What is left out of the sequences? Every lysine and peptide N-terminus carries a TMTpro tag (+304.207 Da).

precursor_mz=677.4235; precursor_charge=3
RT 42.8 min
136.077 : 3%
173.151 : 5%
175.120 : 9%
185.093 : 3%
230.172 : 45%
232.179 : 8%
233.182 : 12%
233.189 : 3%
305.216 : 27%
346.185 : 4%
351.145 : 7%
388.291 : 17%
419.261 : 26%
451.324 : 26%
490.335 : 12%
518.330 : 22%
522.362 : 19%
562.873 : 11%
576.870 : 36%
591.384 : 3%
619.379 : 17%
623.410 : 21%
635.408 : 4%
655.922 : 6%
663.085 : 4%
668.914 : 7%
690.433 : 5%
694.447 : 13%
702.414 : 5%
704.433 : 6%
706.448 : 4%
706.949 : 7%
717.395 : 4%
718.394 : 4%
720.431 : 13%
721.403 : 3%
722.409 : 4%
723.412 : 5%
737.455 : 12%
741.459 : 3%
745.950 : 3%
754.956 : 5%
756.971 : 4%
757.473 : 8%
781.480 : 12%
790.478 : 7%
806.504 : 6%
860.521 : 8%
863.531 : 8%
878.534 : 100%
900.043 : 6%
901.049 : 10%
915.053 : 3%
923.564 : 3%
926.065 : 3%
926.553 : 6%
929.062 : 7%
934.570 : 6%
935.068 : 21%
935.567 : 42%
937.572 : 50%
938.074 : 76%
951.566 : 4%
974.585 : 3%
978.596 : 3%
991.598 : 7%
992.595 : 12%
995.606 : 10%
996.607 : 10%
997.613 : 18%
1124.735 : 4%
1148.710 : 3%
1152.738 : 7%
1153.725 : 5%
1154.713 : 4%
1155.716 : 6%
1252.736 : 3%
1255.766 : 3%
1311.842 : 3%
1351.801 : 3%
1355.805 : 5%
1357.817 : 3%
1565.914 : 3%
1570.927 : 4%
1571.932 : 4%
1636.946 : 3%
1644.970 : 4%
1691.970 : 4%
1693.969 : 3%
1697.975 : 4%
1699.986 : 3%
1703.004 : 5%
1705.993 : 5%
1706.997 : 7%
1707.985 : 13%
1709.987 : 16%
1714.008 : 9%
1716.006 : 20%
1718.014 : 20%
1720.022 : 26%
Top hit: NVTTKPSATAK, 99%
Modifications: only the fixed ones; Theoretical neutral mass: 2029.2353 Da; Mass error: +6.6 ppm; Backbone bonds with an ion: 10 of 10; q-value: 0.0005; Protein's organism: Mus musculus; Stretches of unproven order: none
What each peak is: 878.534: y6, 576.870: b5^2, 305.216: intact tag, 419.261: b1, 451.324: y1, 518.330: b2, 623.410: y3, 522.362: y2, 619.379: b3, 694.447: y4, 720.431: b4, 781.480: y5, 490.335: a2, 860.521: y6-H2O, 668.914: b7^2, 790.478: b10^2, 1152.738: b5, 806.504: y10^2, 704.433: b8^2, 655.922: y7^2, 702.414: b4-H2O, 754.956: b9^2, 756.971: y9^2, 635.408: internal TTK, 706.448: y8^2, 1124.735: a5, 591.384: a3, 745.950: b9-H2O^2

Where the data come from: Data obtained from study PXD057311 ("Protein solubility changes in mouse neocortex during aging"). Taxonomy: Mus musculus. Sample details: run type: fraction series; material: neocortex; fraction: basic pH fraction 20. Proteins were subjected to digestion with trypsin. The spectra come from Orbitrap Exploris 480, and fragmentation was by HCD.